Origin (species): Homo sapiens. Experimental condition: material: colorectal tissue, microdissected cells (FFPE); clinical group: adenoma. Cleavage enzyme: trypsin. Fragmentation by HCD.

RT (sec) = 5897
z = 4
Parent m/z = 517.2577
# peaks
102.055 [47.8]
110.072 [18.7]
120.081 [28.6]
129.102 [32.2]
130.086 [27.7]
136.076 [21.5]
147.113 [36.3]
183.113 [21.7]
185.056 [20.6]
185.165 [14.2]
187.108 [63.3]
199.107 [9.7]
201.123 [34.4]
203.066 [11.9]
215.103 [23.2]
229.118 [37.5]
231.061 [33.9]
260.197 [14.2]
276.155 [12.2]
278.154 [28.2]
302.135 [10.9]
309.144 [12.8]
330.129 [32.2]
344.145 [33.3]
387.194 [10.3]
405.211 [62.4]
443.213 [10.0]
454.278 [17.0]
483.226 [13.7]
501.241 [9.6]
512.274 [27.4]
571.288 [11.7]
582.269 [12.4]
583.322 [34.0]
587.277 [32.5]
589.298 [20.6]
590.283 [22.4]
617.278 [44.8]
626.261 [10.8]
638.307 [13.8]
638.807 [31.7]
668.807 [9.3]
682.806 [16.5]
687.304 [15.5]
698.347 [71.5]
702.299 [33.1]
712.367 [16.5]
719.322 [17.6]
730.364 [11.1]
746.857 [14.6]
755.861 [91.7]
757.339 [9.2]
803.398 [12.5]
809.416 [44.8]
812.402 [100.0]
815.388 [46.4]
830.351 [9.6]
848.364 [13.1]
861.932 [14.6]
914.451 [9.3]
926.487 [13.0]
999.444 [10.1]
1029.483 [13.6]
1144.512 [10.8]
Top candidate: IDDVIDSRVEDPEEGHLK
ID confidence: near certain
Modifications: none; Chemical formula: C87H140N24O34; Precursor error: +2.6 ppm; Matched intensity: 60%; Source protein: Polypeptide N-acetylgalactosaminyltransferase 11 (GALNT11, Q8NCW6); Organism: Homo sapiens; Precursor neutral mass: 2065.002 Da
Labelled peaks: immonium E = 102.055 | immonium H = 110.072 | y1-H2O = 129.102 | y1-NH3 = 130.086 | y1 = 147.113 | internal DS-H2O = 185.056 | internal DV-CO = 187.108 | a2 = 201.123 | internal DS = 203.066 | internal DV = 215.103 | b2 = 229.118 | internal DD = 231.061 | y2 = 260.197 | internal DDV = 330.129 | b3 = 344.145 | y7++ = 405.211 | b4 = 443.213 | y4 = 454.278 | y5 = 583.322 | y12++ = 698.347 | y6 = 712.367 | y13-H2O++ = 746.857 | y13++ = 755.861 | y14-H2O++ = 803.398 | y7 = 809.416 | y14++ = 812.402 | y15++ = 861.932 | b8 = 914.451